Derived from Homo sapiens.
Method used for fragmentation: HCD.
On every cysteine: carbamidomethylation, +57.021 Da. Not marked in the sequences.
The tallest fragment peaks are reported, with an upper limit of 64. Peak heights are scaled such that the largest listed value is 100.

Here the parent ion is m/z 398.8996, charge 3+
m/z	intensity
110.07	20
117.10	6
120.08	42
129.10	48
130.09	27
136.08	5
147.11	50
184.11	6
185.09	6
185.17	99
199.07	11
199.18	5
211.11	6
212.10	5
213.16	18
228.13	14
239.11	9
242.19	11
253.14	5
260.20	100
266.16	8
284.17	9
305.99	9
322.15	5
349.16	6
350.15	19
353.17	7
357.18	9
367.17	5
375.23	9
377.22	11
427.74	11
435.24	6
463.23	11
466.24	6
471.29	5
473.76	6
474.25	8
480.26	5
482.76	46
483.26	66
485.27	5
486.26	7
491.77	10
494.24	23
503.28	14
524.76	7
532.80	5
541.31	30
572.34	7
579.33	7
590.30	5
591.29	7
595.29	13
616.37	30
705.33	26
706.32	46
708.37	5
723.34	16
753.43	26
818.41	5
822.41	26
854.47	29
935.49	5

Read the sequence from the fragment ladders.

For precursor m/z 398.8996 and charge 3+: neutral mass 1193.677 Da.

Take water plus a proton (19.018) as the start and read the y series from the C-terminus:
y1 147.11: +128.09 = K
y2 260.20: +113.09 = L/I
y3 375.23: +115.03 = D
y4 503.28: +128.05 = Q
y5 616.37: +113.09 = L/I
y6 753.43: +137.06 = H
y7 854.47: +101.04 = T
Gap between the last y ion and the whole peptide (MH+): 340.21 = an unassigned stretch

b ladder as read from the N-terminus, with a proton (1.007) as the base:
b2 213.16: +212.15 = a gap that may be L/I + V (this step gives no order)
b(n) 579.33: +366.17 = an unassigned stretch
b(n) 935.49: +356.16 = an unassigned stretch
Delta (MH+ - H2O - last b): 241.18 = a gap that may be K + L/I (this step gives no order)

The complement of y 854.47 lies 128.06 from b 213.16: Q

Partial sequence: (212.15 Da)QTHLQDLK. Read L as L or I.

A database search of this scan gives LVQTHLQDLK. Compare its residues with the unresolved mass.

The gap of 212.15 is LV, calculated 212.152.
The whole peptide comes to 1193.677 Da, against 1193.677 measured.

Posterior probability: 99%
Peak identities:
147.11  y1
260.20  y2
375.23  y3
503.28  y4
616.37  y5
753.43  y6
377.22  y6(2+)
854.47  y7
427.74  y7(2+)
491.77  y8(2+)
541.31  y9(2+)
213.16  b2
579.33  b5
935.49  b8
129.10  y1-H2O
130.09  y1-NH3
242.19  y2-H2O
485.27  y4-H2O
486.26  y4-NH3
482.76  y8-H2O(2+)
483.26  y8-NH3(2+)
532.80  y9-NH3(2+)
185.17  a2
228.13  internal-VQ
239.11  internal-TH
349.16  internal-QTH-H2O
357.18  internal-LQD
367.17  internal-QTH
466.24  internal-VQTH
480.26  internal-QTHL
494.24  internal-HLQD
110.07  imm(H)